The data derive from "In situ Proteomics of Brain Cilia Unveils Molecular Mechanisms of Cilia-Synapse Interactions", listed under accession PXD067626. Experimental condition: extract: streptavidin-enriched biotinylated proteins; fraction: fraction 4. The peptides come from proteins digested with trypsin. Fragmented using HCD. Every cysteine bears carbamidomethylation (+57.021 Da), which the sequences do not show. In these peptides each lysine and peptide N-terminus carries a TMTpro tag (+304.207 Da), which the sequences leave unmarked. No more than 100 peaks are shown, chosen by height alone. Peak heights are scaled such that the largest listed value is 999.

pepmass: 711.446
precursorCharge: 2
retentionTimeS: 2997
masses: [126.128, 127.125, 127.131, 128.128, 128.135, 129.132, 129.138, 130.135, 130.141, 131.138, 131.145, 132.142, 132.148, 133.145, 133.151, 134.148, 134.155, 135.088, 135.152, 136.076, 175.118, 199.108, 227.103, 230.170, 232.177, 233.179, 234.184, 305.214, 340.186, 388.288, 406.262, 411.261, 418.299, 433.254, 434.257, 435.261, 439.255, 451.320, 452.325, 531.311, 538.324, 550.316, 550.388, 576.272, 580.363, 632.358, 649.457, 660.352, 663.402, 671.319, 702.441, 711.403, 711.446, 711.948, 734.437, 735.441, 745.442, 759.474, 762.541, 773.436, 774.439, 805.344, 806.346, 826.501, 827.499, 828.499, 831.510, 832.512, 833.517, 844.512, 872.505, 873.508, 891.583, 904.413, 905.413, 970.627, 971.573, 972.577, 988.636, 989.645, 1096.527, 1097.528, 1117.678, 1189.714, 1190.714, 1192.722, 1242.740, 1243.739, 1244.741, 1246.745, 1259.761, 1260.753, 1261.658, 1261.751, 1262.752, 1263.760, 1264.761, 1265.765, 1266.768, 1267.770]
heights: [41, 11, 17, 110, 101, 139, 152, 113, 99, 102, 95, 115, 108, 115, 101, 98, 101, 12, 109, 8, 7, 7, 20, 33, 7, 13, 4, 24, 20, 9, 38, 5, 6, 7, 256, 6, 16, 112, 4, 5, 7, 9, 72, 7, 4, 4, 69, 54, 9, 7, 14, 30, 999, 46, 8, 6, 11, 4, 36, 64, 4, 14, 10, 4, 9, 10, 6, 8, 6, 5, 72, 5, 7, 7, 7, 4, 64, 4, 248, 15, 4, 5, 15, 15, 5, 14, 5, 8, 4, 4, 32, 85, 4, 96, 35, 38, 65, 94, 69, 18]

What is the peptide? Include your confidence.
EPEIVVK [99%]

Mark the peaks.
126.128: reporter
127.125: reporter
127.131: reporter
128.128: reporter
128.135: reporter
129.132: reporter
129.138: reporter
130.135: reporter
130.141: reporter
131.138: reporter
131.145: reporter
132.142: reporter
132.148: reporter
133.145: reporter
133.151: reporter
134.148: reporter
134.155: reporter
135.152: reporter
199.108: PE-CO internal
227.103: PE internal
305.214: cleaved tag
340.186: PEI internal
406.262: a(1)
434.257: b(1)
435.261: b(1) M+1
439.255: PEIV internal
451.320: y(1)
452.325: y(1) M+1
531.311: b(2)
538.324: PEIVV internal
550.388: y(2)
632.358: a(3)
649.457: y(3)
660.352: b(3)
702.441: p-H2O++
711.446: p++
711.948: p++ M+1
745.442: a(4)
762.541: y(4)
773.436: b(4)
774.439: b(4) M+1
844.512: a(5)
872.505: b(5)
873.508: b(5) M+1
891.583: y(5)
970.627: y(6)-H2O
971.573: b(6)
972.577: b(6) M+1
988.636: y(6)
989.645: y(6) M+1

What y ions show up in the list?
y1, y2, y3, y4, y5 and y6.